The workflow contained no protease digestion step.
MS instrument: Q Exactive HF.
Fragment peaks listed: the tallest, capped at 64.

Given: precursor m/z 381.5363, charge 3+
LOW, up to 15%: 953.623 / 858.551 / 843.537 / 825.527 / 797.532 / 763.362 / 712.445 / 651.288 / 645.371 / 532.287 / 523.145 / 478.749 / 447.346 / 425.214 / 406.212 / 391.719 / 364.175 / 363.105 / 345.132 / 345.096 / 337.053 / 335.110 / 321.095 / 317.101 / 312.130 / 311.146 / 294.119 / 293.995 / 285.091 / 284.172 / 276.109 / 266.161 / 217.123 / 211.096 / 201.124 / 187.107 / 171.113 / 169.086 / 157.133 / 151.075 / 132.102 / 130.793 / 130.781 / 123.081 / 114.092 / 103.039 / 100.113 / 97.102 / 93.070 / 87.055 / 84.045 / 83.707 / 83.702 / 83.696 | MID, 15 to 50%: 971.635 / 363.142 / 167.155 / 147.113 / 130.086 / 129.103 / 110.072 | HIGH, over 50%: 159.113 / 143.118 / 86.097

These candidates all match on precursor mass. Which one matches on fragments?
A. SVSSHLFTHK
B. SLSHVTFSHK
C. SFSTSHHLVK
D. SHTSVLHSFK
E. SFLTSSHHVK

Option: A; peptide: SVSSHLFTHK.

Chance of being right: 0.99
What each peak is: 86.097 = immonium L/I, 110.072 = immonium H, 129.103 = y1-H2O, 130.086 = y1-NH3, 147.113 = y1, 159.113 = a2, 187.107 = b2, 266.161 = y2-H2O, 284.172 = y2, 294.119 = int. SSH-H2O, 312.130 = int. SSH, 391.719 = y6++, 425.214 = int. SSHL, 478.749 = y8++, 532.287 = y4, 645.371 = y5